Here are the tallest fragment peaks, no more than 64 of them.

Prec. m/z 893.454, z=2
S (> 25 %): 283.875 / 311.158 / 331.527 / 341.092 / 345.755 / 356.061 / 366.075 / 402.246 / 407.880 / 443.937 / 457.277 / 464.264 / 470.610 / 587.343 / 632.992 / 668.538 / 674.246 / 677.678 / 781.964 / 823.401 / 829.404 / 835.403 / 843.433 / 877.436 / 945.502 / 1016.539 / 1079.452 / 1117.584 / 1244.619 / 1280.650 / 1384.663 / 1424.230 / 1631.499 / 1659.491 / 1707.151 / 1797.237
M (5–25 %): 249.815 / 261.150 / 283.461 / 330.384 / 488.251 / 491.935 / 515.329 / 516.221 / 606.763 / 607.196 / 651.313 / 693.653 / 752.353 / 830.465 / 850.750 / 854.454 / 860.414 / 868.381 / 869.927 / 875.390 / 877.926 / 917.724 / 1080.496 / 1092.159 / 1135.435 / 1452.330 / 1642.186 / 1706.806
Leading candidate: SFTGLYTADTN(deam)VIGAVR 85%
Calculated monoisotopic mass: 1784.8945 Da
Explained intensity: 19%
Measured neutral mass: 1784.893 Da
Order not shown by the fragments: S1-L5, T10-V12, G14-R17
Annotated peaks: 402.246 y4 | 515.329 y5 | 830.465 y8 | 945.502 y9 | 1016.539 y10 | 1117.584 y11 | 1280.650 y12 | 1384.663 b13 | 488.251 b5-H2O | 651.313 b6-H2O | 823.401 b8-H2O

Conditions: The sample analysed here came from Bombyx mori. The protein sample was treated with trypsin for digestion. Note that the instrument was LTQ Orbitrap.